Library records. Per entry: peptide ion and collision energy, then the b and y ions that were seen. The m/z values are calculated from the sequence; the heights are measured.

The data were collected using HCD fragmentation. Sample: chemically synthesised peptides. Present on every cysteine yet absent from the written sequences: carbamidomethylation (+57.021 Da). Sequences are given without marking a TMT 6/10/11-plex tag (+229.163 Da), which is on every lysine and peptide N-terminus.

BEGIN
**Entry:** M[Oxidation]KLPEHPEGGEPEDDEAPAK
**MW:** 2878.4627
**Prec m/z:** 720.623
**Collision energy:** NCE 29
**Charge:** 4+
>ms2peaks
peak 272.686 / 55 y3^2;
peak 308.205 / 5 y4^2;
peak 376.276 / 20 y1;
peak 424.277 / 1 b3^2;
peak 447.313 / 24 y2;
peak 479.604 / 1 b8^3;
peak 537.325 / 2 b5^2;
peak 544.366 / 100 y3;
peak 560.632 / 8 b11^3;
peak 592.983 / 4 b12^3;
peak 600.801 / 1 y9^2;
peak 605.855 / 17 b6^2;
peak 615.403 / 13 y4;
peak 635.998 / 5 b13^3;
peak 674.340 / 8 b14^3;
peak 712.682 / 29 b15^3;
peak 718.902 / 5 b8^2;
peak 744.445 / 4 y5;
peak 755.696 / 23 b16^3;
peak 775.924 / 3 b10^2;
peak 779.375 / 5 b17^3;
peak 840.445 / 32 b11^2;
peak 847.548 / 3 b3;
peak 859.472 / 2 y6;
peak 953.493 / 6 b13^2;
peak 974.499 / 2 y7;
peak 1011.006 / 5 b14^2;
peak 1068.520 / 8 b15^2;
peak 1073.643 / 2 b5;
peak 1133.041 / 8 b16^2;
peak 1168.559 / 8 b17^2;
peak 1200.595 / 1 y9;
peak 1210.702 / 4 b6
END

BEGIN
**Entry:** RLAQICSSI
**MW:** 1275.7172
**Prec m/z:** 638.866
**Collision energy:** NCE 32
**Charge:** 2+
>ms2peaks
peak 132.102 / 13 y1;
peak 219.134 / 31 y2;
peak 306.166 / 9 y3;
peak 349.729 / 21 b4^2;
peak 386.271 / 10 b1;
peak 406.271 / 22 b5^2;
peak 466.197 / 17 y4;
peak 486.287 / 75 b6^2;
peak 499.355 / 3 b2;
peak 529.803 / 75 b7^2;
peak 570.393 / 10 b3;
peak 573.319 / 100 b8^2;
peak 579.281 / 2 y5;
peak 698.451 / 20 b4;
peak 707.339 / 1 y6;
peak 811.535 / 17 b5;
peak 971.566 / 8 b6;
peak 1058.598 / 8 b7;
peak 1145.630 / 6 b8
END

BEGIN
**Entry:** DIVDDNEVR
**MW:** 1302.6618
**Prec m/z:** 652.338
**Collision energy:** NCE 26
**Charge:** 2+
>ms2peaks
peak 175.119 / 32 y1;
peak 274.187 / 98 y2;
peak 345.197 / 20 b1;
peak 458.281 / 8 b2;
peak 517.273 / 89 y4;
peak 557.350 / 10 b3;
peak 632.300 / 75 y5;
peak 672.377 / 77 b4;
peak 787.404 / 92 b5;
peak 846.395 / 10 y7;
peak 959.479 / 20 y8;
peak 1030.489 / 100 b7;
peak 1129.557 / 26 b8
END

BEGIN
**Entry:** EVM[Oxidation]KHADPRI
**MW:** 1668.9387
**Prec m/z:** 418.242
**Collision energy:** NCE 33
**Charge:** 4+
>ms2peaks
peak 354.693 / 3 y6^2;
peak 355.884 / 2 y7^3;
peak 359.213 / 8 b1;
peak 367.216 / 8 b5^3;
peak 385.256 / 100 y3;
peak 390.895 / 3 b6^3;
peak 429.237 / 42 b7^3;
peak 458.281 / 12 b2;
peak 481.791 / 14 b4^2;
peak 500.283 / 2 y4;
peak 550.320 / 1 b5^2;
peak 571.320 / 4 y5;
peak 708.379 / 2 y6
END

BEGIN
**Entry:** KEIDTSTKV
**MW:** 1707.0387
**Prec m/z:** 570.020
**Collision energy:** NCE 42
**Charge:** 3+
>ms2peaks
peak 118.086 / 5 y1;
peak 294.218 / 11 b1^2;
peak 332.216 / 4 y4^2;
peak 358.739 / 65 b2^2;
peak 415.281 / 11 b3^2;
peak 472.794 / 100 b4^2;
peak 475.344 / 16 y2;
peak 523.318 / 12 b5^2;
peak 561.316 / 10 y8^2;
peak 566.834 / 10 b6^2;
peak 576.392 / 14 y3;
peak 587.428 / 7 b1;
peak 617.358 / 7 b7^2;
peak 663.424 / 16 y4;
peak 716.471 / 8 b2;
peak 764.472 / 32 y5;
peak 879.498 / 12 y6;
peak 944.582 / 12 b4;
peak 992.583 / 5 y7;
peak 1045.629 / 2 b5;
peak 1121.625 / 5 y8;
peak 1132.661 / 3 b6;
peak 1233.709 / 2 b7
END

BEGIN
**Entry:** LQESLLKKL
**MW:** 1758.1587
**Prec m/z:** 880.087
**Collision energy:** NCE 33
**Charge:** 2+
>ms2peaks
peak 343.254 / 56 b1;
peak 471.313 / 29 b2;
peak 489.360 / 27 y2;
peak 580.413 / 21 y6^2;
peak 600.355 / 33 b3;
peak 635.910 / 16 b7^2;
peak 644.934 / 8 y7^2;
peak 687.387 / 15 b4;
peak 708.963 / 24 y8^2;
peak 814.539 / 100 b8^2;
peak 846.618 / 31 y3;
peak 913.556 / 22 b6;
peak 959.702 / 22 y4;
peak 1072.786 / 10 y5;
peak 1159.818 / 28 y6;
peak 1270.813 / 20 b7;
peak 1288.860 / 22 y7;
peak 1416.919 / 35 y8
END

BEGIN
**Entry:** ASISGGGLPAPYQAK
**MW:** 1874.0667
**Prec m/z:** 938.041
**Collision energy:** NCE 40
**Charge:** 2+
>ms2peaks
peak 301.207 / 43 b1;
peak 376.276 / 66 y1;
peak 388.239 / 74 b2;
peak 447.313 / 42 y2;
peak 501.323 / 31 b3;
peak 575.371 / 22 y3;
peak 588.355 / 21 b4;
peak 645.377 / 13 b5;
peak 702.398 / 25 b6;
peak 738.435 / 10 y4;
peak 759.420 / 100 b7;
peak 835.488 / 76 y5;
peak 872.504 / 65 b8;
peak 906.525 / 8 y6;
peak 969.557 / 6 b9;
peak 1003.577 / 39 y7;
peak 1040.594 / 19 b10;
peak 1116.661 / 2 y8
END

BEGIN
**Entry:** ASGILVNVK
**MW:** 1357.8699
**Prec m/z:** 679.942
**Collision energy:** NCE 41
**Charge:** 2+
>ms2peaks
peak 301.207 / 39 b1;
peak 376.276 / 58 y1;
peak 388.239 / 27 b2;
peak 445.261 / 79 b3;
peak 475.344 / 26 y2;
peak 558.345 / 100 b4;
peak 589.387 / 41 y3;
peak 688.456 / 23 y4;
peak 770.497 / 31 b6;
peak 801.540 / 14 y5;
peak 884.540 / 28 b7;
peak 914.624 / 2 y6;
peak 971.645 / 3 y7;
peak 983.609 / 5 b8;
peak 1058.677 / 5 y8
END